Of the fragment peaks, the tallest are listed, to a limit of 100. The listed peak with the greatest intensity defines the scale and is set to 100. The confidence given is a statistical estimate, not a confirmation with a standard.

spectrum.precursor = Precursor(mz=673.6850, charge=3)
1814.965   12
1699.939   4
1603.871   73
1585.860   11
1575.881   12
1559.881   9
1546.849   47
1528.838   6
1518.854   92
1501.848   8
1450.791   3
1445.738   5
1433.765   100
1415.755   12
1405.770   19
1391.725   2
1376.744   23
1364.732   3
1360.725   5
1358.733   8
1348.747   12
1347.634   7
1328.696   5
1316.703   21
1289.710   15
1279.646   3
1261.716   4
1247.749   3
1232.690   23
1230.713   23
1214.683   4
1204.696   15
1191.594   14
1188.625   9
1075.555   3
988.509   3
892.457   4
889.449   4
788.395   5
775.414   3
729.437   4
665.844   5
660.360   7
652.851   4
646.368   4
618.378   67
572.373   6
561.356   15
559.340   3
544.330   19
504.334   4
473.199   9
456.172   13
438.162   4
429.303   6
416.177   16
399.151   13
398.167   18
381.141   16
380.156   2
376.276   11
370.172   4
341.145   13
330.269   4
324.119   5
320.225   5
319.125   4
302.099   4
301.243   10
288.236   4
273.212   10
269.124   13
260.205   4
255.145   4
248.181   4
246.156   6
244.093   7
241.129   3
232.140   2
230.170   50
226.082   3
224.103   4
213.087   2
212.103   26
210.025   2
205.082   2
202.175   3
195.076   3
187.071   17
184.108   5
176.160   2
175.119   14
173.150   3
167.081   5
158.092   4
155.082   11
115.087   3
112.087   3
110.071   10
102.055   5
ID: K[TMT6plex]ADDESK[TMT6plex]GSGLGPNEG [firm, 98%]
Monoisotopic mass: 2018.0322 Da | Mass error: +0.5 ppm | Cleavages seen: 11 of 15 | Species: Homo sapiens | Precursor neutral mass: 2018.033 Da
Fragment ions:
m/z 102.06: Imm-E
m/z 187.07: y2-H2O
m/z 205.08: y2
m/z 230.17: intact tag
m/z 269.12: GPN internal
m/z 302.10: y3-NH3
m/z 319.13: y3
m/z 330.27: a1
m/z 341.15: PNE internal
m/z 398.17: y4-H2O
m/z 399.15: y4-NH3
m/z 416.18: y4
m/z 429.30: b2
m/z 456.17: y5-NH3
m/z 473.20: y5
m/z 544.33: b3
m/z 559.34: K[TMT6plex]GSG internal
m/z 788.40: b5
m/z 1204.70: a7
m/z 1214.68: b7-H2O
m/z 1232.69: b7
m/z 1261.72: a8
m/z 1289.71: b8
m/z 1348.75: a9
m/z 1358.73: b9-H2O
m/z 1376.74: b9
m/z 1405.77: a10
m/z 1415.76: b10-H2O
m/z 1433.77: b10
m/z 1518.85: a11
m/z 1528.84: b11-H2O
m/z 1546.85: b11
m/z 1575.88: a12
m/z 1585.86: b12-H2O
m/z 1603.87: b12
m/z 1814.97: b14

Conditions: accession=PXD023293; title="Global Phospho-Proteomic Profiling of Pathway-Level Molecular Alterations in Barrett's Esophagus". Sample origin: Homo sapiens. Sample details: material: esophageal biopsy; multiplexed: Barrett's esophagus, paired adjacent normal and non-Barrett's control biopsies. The protease here was trypsin. Instrument used: Q Exactive HF-X. Charge deconvolution was applied to those fragments whose charge was readable.